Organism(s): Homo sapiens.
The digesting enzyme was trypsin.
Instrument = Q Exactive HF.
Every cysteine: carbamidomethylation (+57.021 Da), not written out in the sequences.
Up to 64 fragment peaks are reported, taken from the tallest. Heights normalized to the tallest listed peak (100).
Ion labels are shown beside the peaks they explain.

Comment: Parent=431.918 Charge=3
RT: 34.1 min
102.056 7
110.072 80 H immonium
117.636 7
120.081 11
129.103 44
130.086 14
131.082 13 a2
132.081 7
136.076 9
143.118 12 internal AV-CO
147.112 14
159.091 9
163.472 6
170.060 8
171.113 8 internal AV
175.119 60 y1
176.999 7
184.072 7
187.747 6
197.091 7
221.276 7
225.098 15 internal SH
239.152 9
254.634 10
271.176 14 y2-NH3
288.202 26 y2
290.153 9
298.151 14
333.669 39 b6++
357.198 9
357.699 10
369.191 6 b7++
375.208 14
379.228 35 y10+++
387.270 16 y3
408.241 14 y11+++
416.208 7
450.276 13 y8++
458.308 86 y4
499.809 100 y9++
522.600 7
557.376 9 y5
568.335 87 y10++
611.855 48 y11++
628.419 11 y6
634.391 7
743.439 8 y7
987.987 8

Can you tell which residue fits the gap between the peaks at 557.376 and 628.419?
Gap of 71.043 observed, consistent with residue mass 71.037 for alanine (A).

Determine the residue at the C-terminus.
That is arginine (R).

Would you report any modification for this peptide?
No, none to report.

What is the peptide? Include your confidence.
1. ASHVRDAVAVIR (99%)